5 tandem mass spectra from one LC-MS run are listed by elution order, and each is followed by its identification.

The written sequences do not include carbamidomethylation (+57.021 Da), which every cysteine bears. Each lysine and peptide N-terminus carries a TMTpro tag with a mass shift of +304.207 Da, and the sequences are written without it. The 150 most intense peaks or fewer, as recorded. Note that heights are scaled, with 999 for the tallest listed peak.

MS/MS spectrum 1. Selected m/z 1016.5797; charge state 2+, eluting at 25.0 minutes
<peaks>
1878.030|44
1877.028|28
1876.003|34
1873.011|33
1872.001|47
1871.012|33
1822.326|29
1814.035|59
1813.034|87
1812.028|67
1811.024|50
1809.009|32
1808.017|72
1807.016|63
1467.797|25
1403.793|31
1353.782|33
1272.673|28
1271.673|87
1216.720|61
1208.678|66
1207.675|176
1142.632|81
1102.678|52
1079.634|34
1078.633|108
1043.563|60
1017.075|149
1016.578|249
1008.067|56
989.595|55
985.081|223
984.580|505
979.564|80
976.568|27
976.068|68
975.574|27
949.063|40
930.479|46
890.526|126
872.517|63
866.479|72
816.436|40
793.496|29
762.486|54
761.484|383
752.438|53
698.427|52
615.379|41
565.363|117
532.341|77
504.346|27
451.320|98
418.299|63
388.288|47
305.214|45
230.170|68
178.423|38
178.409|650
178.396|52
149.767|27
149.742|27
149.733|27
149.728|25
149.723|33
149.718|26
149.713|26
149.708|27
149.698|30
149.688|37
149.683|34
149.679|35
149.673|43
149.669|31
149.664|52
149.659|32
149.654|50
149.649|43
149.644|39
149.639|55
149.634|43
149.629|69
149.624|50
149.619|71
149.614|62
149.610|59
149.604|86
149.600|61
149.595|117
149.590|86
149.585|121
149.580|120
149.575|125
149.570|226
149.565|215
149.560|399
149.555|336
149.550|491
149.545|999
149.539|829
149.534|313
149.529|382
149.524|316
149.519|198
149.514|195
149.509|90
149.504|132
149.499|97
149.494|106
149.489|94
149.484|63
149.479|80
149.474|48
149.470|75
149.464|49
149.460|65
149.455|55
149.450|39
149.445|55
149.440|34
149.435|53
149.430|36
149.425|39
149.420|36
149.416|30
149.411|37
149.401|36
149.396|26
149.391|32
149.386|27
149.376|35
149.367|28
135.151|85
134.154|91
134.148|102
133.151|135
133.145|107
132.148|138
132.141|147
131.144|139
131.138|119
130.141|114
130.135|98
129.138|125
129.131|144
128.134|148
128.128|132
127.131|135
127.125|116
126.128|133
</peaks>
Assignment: LNM(+15.99)HNLVEPVNK (90%)
Formula: C77[13C]14H152N20[15N]4O25S | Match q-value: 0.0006 | Organism: Homo sapiens
Explained peaks: 451.32 -> y1, 565.36 -> y2, 761.48 -> y4, 890.53 -> y5, 989.60 -> y6, 1102.68 -> y7, 1216.72 -> y8, 1353.78 -> y9, 418.30 -> b1, 532.34 -> b2, 816.44 -> b4, 930.48 -> b5, 1043.56 -> b6, 1142.63 -> b7, 1271.67 -> b8, 1467.80 -> b10, 872.52 -> y5-18, 615.38 -> b3-64, 752.44 -> b4-64, 866.48 -> b5-64, 979.56 -> b6-64, 1078.63 -> b7-64, 1207.68 -> b8-64, 1403.79 -> b10-64, 504.35 -> a2, 984.58 -> precursor-64(2+), 1008.07 -> precursor-17(2+), 1016.58 -> precursor(2+), 305.21 -> tag ion, 126.13 -> reporter ion, 127.13 -> reporter ion, 127.13 -> reporter ion, 128.13 -> reporter ion, 128.13 -> reporter ion, 129.13 -> reporter ion, 129.14 -> reporter ion, 130.14 -> reporter ion, 130.14 -> reporter ion, 131.14 -> reporter ion, 131.14 -> reporter ion, 132.14 -> reporter ion, 132.15 -> reporter ion, 133.15 -> reporter ion, 133.15 -> reporter ion, 134.15 -> reporter ion, 134.15 -> reporter ion, 135.15 -> reporter ion, 762.49 -> y4 M+1, 985.08 -> precursor-64(2+) M+1, 1017.08 -> precursor(2+) M+1, 1079.63 -> b7-64 M+1, 1208.68 -> b8-64 M+1, 1272.67 -> b8 M+1

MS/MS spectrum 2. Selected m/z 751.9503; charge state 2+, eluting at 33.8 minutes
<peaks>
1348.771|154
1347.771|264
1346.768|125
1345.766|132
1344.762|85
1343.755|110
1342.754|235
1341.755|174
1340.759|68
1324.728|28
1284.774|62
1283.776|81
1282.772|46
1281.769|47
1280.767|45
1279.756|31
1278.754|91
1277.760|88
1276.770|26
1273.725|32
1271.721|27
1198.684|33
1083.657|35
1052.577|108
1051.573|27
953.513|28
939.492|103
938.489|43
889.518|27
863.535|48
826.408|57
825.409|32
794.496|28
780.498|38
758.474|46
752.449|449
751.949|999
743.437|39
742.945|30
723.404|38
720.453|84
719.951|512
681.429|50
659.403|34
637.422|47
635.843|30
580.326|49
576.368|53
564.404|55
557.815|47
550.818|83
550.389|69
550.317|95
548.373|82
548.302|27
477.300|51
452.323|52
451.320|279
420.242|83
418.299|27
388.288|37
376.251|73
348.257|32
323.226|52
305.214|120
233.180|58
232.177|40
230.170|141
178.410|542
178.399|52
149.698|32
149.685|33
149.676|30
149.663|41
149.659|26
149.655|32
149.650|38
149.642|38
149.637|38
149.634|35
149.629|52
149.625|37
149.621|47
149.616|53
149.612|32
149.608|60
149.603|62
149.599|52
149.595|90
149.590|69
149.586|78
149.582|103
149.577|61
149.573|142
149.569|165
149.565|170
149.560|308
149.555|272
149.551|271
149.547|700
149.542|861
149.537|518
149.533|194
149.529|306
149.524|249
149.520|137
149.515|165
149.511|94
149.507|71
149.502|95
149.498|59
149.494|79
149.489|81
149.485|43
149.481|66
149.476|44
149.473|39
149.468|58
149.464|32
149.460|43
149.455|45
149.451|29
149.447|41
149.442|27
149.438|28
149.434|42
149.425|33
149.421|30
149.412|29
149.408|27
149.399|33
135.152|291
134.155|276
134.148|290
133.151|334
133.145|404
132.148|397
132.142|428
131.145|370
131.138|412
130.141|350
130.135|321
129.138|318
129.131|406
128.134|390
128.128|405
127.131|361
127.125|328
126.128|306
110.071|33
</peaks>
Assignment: ATVM(+15.99)VMVK (90%)
Formula: C54[13C]14H121N11[15N]4O17S2 | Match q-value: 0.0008 | Organism: Homo sapiens
Explained peaks: 451.32 -> y1, 550.39 -> y2, 681.43 -> y3, 780.50 -> y4, 376.25 -> b1, 477.30 -> b2, 576.37 -> b3, 723.40 -> b4, 953.51 -> b6, 1052.58 -> b7, 863.54 -> y5-64, 659.40 -> b4-64, 758.47 -> b5-64, 889.52 -> b6-64, 348.26 -> a1, 548.37 -> a3, 719.95 -> precursor-64(2+), 742.95 -> precursor-18(2+), 743.44 -> precursor-17(2+), 751.95 -> precursor(2+), 305.21 -> tag ion, 126.13 -> reporter ion, 127.13 -> reporter ion, 127.13 -> reporter ion, 128.13 -> reporter ion, 128.13 -> reporter ion, 129.13 -> reporter ion, 129.14 -> reporter ion, 130.14 -> reporter ion, 130.14 -> reporter ion, 131.14 -> reporter ion, 131.15 -> reporter ion, 132.14 -> reporter ion, 132.15 -> reporter ion, 133.15 -> reporter ion, 133.15 -> reporter ion, 134.15 -> reporter ion, 134.16 -> reporter ion, 135.15 -> reporter ion, 452.32 -> y1 M+1, 720.45 -> precursor-64(2+) M+1, 752.45 -> precursor(2+) M+1

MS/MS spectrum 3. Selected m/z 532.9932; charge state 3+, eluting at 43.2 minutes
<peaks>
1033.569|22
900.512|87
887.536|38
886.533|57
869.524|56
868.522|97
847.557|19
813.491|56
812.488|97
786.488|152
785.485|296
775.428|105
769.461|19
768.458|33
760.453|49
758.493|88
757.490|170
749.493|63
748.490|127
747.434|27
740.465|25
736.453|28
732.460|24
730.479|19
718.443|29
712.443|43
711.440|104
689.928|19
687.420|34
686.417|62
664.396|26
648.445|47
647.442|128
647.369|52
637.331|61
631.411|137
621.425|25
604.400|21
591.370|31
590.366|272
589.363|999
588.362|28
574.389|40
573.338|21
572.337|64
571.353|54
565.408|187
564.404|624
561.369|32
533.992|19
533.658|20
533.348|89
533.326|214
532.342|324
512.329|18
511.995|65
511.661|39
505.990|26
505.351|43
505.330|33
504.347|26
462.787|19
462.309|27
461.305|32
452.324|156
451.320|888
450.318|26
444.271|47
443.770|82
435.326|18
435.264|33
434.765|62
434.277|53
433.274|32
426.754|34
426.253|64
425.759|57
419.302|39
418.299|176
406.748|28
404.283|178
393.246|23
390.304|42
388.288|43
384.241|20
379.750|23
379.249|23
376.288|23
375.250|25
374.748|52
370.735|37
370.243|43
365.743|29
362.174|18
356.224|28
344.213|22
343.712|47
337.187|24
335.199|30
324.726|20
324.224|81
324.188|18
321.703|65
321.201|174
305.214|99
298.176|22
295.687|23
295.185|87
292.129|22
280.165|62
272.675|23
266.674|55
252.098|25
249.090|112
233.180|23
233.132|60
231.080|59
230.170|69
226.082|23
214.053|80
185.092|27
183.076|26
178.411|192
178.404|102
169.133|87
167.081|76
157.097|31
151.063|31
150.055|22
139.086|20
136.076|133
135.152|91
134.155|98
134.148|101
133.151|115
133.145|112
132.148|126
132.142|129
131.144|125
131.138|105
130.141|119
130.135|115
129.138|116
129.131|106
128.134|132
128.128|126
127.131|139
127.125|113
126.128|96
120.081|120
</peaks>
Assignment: LNGPVTM(+15.99)LK (99%)
Formula: C59[13C]14H127N13[15N]4O19S | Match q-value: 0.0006 | Organism: Homo sapiens
Explained peaks: 451.32 -> y1, 564.40 -> y2, 711.44 -> y3, 356.22 -> y3(2+), 812.49 -> y4, 406.75 -> y4(2+), 418.30 -> b1, 589.36 -> b3, 686.42 -> b4, 785.49 -> b5, 886.53 -> b6, 1033.57 -> b7, 647.44 -> y3-64, 324.22 -> y3-64(2+), 748.49 -> y4-64, 374.75 -> y4-64(2+), 847.56 -> y5-64, 571.35 -> b3-18, 572.34 -> b3-17, 768.46 -> b5-17, 868.52 -> b6-18, 390.30 -> a1, 504.35 -> a2, 561.37 -> a3, 757.49 -> a5, 511.66 -> precursor-64(3+), 231.08 -> internal-TM(+15.99)-18, 249.09 -> internal-TM(+15.99), 280.17 -> internal-PVT-18, 298.18 -> internal-PVT, 362.17 -> internal-TM(+15.99)L, 305.21 -> tag ion, 126.13 -> reporter ion, 127.13 -> reporter ion, 127.13 -> reporter ion, 128.13 -> reporter ion, 128.13 -> reporter ion, 129.13 -> reporter ion, 129.14 -> reporter ion, 130.14 -> reporter ion, 130.14 -> reporter ion, 131.14 -> reporter ion, 131.14 -> reporter ion, 132.14 -> reporter ion, 132.15 -> reporter ion, 133.15 -> reporter ion, 133.15 -> reporter ion, 134.15 -> reporter ion, 134.16 -> reporter ion, 135.15 -> reporter ion, 324.73 -> y3-64(2+) M+1, 375.25 -> y4-64(2+) M+1, 419.30 -> b1 M+1, 452.32 -> y1 M+1, 512.00 -> precursor-64(3+) M+1, 512.33 -> precursor-64(3+) M+2, 565.41 -> y2 M+1, 573.34 -> b3-17 M+1, 590.37 -> b3 M+1, 591.37 -> b3 M+2, 648.45 -> y3-64 M+1, 687.42 -> b4 M+1, 712.44 -> y3 M+1, 749.49 -> y4-64 M+1, 758.49 -> a5 M+1, 769.46 -> b5-17 M+1, 786.49 -> b5 M+1, 813.49 -> y4 M+1, 869.52 -> b6-18 M+1, 887.54 -> b6 M+1

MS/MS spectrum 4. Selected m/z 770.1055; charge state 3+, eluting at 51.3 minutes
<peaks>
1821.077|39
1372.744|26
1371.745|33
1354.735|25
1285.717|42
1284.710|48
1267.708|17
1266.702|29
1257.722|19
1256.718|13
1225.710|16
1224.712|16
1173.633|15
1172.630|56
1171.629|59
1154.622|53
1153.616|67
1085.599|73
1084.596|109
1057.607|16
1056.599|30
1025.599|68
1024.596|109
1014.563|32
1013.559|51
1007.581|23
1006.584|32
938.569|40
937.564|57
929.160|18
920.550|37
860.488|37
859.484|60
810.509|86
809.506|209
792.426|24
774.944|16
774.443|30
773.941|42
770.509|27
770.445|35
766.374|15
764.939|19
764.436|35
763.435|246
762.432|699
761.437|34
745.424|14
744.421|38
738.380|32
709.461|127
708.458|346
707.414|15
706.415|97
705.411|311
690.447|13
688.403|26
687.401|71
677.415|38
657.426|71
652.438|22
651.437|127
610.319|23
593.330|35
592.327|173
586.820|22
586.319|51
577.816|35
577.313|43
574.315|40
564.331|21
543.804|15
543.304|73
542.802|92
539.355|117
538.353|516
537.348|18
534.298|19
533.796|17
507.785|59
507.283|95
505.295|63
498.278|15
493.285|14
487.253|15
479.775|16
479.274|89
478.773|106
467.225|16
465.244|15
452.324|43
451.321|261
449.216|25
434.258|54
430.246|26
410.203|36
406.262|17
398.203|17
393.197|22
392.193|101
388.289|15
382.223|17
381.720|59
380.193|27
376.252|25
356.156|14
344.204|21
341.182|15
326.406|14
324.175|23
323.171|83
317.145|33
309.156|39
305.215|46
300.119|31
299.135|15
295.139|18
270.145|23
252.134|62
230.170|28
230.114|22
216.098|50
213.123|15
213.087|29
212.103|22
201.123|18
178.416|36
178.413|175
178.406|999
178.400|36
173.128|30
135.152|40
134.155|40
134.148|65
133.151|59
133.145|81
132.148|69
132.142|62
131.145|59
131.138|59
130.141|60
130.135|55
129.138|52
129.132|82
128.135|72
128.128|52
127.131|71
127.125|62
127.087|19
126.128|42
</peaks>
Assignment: EASLGPPGASLSQTGLSK (99%)
Formula: C88[13C]14H172N22[15N]4O33 | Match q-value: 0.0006 | Organism: Homo sapiens
Explained peaks: 451.32 -> y1, 538.35 -> y2, 651.44 -> y3, 708.46 -> y4, 809.51 -> y5, 937.56 -> y6, 1024.60 -> y7, 1224.71 -> y9, 773.94 -> y13(2+), 434.26 -> b1, 505.30 -> b2, 592.33 -> b3, 705.41 -> b4, 762.43 -> b5, 859.48 -> b6, 1013.56 -> b8, 1084.60 -> b9, 1171.63 -> b10, 1284.71 -> b11, 1371.75 -> b12, 690.45 -> y4-18, 1006.58 -> y7-18, 574.32 -> b3-18, 687.40 -> b4-18, 744.42 -> b5-18, 1153.62 -> b10-18, 1266.70 -> b11-18, 406.26 -> a1, 564.33 -> a3, 677.42 -> a4, 1056.60 -> a9, 1256.72 -> a11, 173.13 -> internal-SL-28, 201.12 -> internal-SL, 212.10 -> internal-QT-18, 216.10 -> internal-SQ, 230.11 -> internal-QT, 252.13 -> internal-GPP, 299.14 -> internal-SQT-18, 309.16 -> internal-GPPG, 317.15 -> internal-SQT, 323.17 -> internal-PPGA, 410.20 -> internal-PPGAS, 305.22 -> tag ion, 126.13 -> reporter ion, 127.13 -> reporter ion, 127.13 -> reporter ion, 128.13 -> reporter ion, 128.14 -> reporter ion, 129.13 -> reporter ion, 129.14 -> reporter ion, 130.14 -> reporter ion, 130.14 -> reporter ion, 131.14 -> reporter ion, 131.15 -> reporter ion, 132.14 -> reporter ion, 132.15 -> reporter ion, 133.15 -> reporter ion, 133.15 -> reporter ion, 134.15 -> reporter ion, 134.16 -> reporter ion, 135.15 -> reporter ion, 324.18 -> internal-PPGA M+1, 452.32 -> y1 M+1, 539.36 -> y2 M+1, 593.33 -> b3 M+1, 652.44 -> y3 M+1, 688.40 -> b4-18 M+1, 706.42 -> b4 M+1, 707.41 -> b4 M+2, 709.46 -> y4 M+1, 745.42 -> b5-18 M+1, 763.44 -> b5 M+1, 764.44 -> b5 M+2, 774.44 -> y13(2+) M+1, 774.94 -> y13(2+) M+2, 810.51 -> y5 M+1, 860.49 -> b6 M+1, 938.57 -> y6 M+1, 1007.58 -> y7-18 M+1, 1014.56 -> b8 M+1, 1025.60 -> y7 M+1, 1057.61 -> a9 M+1, 1085.60 -> b9 M+1, 1154.62 -> b10-18 M+1, 1172.63 -> b10 M+1, 1173.63 -> b10 M+2, 1225.71 -> y9 M+1, 1257.72 -> a11 M+1, 1267.71 -> b11-18 M+1, 1285.72 -> b11 M+1, 1372.74 -> b12 M+1

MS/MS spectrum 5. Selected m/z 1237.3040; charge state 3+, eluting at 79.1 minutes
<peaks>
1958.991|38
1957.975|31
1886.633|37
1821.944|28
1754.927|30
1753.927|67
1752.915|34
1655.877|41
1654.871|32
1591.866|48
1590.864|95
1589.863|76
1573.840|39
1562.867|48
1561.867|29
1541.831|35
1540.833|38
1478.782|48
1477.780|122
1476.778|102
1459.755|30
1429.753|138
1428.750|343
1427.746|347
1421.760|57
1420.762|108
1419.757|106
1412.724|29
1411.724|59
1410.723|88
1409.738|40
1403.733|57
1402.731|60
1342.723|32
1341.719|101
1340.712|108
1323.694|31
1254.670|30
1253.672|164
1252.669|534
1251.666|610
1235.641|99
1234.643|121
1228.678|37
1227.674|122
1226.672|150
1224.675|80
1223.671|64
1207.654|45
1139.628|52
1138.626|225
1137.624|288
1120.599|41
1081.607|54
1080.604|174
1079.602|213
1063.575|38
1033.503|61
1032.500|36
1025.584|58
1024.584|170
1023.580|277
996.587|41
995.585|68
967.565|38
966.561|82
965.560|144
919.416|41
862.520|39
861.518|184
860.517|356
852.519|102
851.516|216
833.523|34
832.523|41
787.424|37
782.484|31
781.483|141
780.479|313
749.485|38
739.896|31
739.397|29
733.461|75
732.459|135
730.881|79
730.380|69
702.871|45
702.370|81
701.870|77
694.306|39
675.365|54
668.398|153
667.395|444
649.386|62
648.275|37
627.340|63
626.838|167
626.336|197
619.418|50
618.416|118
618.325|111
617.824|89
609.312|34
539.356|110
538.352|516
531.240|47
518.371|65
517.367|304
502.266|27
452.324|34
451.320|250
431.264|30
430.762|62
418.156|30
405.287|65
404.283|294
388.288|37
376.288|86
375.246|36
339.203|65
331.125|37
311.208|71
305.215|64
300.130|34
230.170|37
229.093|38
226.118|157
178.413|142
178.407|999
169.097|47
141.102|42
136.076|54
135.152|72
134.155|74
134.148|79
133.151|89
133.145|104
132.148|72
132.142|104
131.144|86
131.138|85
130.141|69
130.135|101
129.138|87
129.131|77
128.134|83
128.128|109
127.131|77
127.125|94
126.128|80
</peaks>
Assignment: VITNQYNNPAGLYSSENISNFNNALESK (99%)
Formula: C150[13C]14H255N39[15N]4O54 | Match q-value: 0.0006 | Organism: Homo sapiens
Explained peaks: 451.32 -> y1, 538.35 -> y2, 667.40 -> y3, 780.48 -> y4, 851.52 -> y5, 965.56 -> y6, 1079.60 -> y7, 1226.67 -> y8, 1340.71 -> y9, 1427.75 -> y10, 1540.83 -> y11, 1654.87 -> y12, 1957.98 -> y15, 404.28 -> b1, 517.37 -> b2, 618.42 -> b3, 732.46 -> b4, 860.52 -> b5, 1023.58 -> b6, 1137.62 -> b7, 1251.67 -> b8, 1419.76 -> b10, 1476.78 -> b11, 1589.86 -> b12, 1752.92 -> b13, 649.39 -> y3-18, 1323.69 -> y9-17, 1409.74 -> y10-18, 1410.72 -> y10-17, 1120.60 -> b7-17, 1234.64 -> b8-17, 1402.73 -> b10-17, 1459.76 -> b11-17, 1821.94 -> b14-18, 376.29 -> a1, 832.52 -> a5, 995.59 -> a6, 1223.67 -> a8, 1561.87 -> a12, 141.10 -> internal-PA-28, 169.10 -> internal-PA, 226.12 -> internal-PAG, 229.09 -> internal-NN, 300.13 -> internal-NNA, 331.13 -> internal-SEN, 339.20 -> internal-PAGL, 418.16 -> internal-SSEN, 502.27 -> internal-PAGLY, 136.08 -> imm. Y, 305.22 -> tag ion, 126.13 -> reporter ion, 127.13 -> reporter ion, 127.13 -> reporter ion, 128.13 -> reporter ion, 128.13 -> reporter ion, 129.13 -> reporter ion, 129.14 -> reporter ion, 130.14 -> reporter ion, 130.14 -> reporter ion, 131.14 -> reporter ion, 131.14 -> reporter ion, 132.14 -> reporter ion, 132.15 -> reporter ion, 133.15 -> reporter ion, 133.15 -> reporter ion, 134.15 -> reporter ion, 134.16 -> reporter ion, 135.15 -> reporter ion, 405.29 -> b1 M+1, 452.32 -> y1 M+1, 518.37 -> b2 M+1, 539.36 -> y2 M+1, 619.42 -> b3 M+1, 668.40 -> y3 M+1, 733.46 -> b4 M+1, 781.48 -> y4 M+1, 782.48 -> y4 M+2, 833.52 -> a5 M+1, 852.52 -> y5 M+1, 861.52 -> b5 M+1, 862.52 -> b5 M+2, 966.56 -> y6 M+1, 967.57 -> y6 M+2, 996.59 -> a6 M+1, 1024.58 -> b6 M+1, 1025.58 -> b6 M+2, 1080.60 -> y7 M+1, 1081.61 -> y7 M+2, 1138.63 -> b7 M+1, 1139.63 -> b7 M+2, 1224.68 -> a8 M+1, 1227.67 -> y8 M+1, 1228.68 -> y8 M+2, 1235.64 -> b8-17 M+1, 1252.67 -> b8 M+1, 1253.67 -> b8 M+2, 1254.67 -> b8 M+3, 1341.72 -> y9 M+1, 1342.72 -> y9 M+2, 1403.73 -> b10-17 M+1, 1411.72 -> y10-17 M+1, 1412.72 -> y10-17 M+2, 1420.76 -> b10 M+1, 1421.76 -> b10 M+2, 1428.75 -> y10 M+1, 1429.75 -> y10 M+2, 1477.78 -> b11 M+1, 1478.78 -> b11 M+2, 1541.83 -> y11 M+1, 1562.87 -> a12 M+1, 1590.86 -> b12 M+1, 1591.87 -> b12 M+2, 1655.88 -> y12 M+1, 1753.93 -> b13 M+1, 1754.93 -> b13 M+2, 1958.99 -> y15 M+1

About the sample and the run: The sample was sourced from Homo sapiens. Conditions of this sample: strain: HCT116; material: cell lysate; extract: soluble fraction after 48-58 °C heat gradient; multiplexed treatments: water control, O-acetyl-ADP-ribose, ADP-ribose, nicotinamide, NAD, AMP (1 mM each). Protease used: trypsin. Spectra from Orbitrap Fusion Lumos, fragmentation method HCD.